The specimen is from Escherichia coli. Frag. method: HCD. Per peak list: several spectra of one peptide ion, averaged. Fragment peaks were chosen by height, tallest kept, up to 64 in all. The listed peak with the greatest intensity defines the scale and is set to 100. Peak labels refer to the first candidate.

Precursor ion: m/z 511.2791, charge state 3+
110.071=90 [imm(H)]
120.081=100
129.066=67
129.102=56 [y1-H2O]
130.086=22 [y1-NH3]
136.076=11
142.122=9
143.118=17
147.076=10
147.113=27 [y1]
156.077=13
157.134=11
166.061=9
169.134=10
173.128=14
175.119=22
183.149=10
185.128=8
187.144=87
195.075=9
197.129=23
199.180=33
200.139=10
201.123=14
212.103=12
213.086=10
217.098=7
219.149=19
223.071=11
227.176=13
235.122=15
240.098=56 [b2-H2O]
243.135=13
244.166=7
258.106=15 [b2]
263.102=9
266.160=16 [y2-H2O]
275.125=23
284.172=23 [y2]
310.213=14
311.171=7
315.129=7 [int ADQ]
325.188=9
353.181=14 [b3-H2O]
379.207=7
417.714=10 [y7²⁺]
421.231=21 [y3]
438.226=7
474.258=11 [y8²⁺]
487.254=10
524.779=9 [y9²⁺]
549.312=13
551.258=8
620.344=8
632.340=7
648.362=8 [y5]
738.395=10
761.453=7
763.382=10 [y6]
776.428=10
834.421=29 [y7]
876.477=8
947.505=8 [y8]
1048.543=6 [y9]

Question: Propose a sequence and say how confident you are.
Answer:
1. EQLLTLADQVHHK	99%

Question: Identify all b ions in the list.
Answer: b2.

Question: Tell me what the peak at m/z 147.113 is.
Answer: The peak at m/z 147.113 is assigned to y1, which represents the last residue (K), charge 1+.